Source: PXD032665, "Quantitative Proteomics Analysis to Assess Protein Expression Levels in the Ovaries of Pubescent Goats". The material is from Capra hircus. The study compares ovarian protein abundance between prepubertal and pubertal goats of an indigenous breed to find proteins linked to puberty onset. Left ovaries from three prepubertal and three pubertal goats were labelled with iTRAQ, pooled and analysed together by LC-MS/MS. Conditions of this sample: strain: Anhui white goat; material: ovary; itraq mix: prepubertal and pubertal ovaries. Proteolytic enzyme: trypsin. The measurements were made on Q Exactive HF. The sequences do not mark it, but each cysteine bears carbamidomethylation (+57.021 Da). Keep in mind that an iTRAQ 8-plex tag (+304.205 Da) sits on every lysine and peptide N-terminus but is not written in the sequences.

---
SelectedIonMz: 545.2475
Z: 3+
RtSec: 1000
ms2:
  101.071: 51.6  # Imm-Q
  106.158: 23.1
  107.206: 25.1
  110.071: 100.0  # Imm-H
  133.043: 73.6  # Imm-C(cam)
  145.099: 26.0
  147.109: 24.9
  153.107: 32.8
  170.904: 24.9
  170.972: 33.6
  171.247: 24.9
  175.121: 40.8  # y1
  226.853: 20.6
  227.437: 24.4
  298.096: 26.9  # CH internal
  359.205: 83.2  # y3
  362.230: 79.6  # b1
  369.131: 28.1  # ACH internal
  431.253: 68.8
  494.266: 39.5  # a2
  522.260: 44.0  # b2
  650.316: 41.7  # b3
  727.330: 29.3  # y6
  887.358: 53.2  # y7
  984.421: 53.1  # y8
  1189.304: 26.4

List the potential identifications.
GCQPCACHPSR (very strong)

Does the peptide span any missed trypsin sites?
No.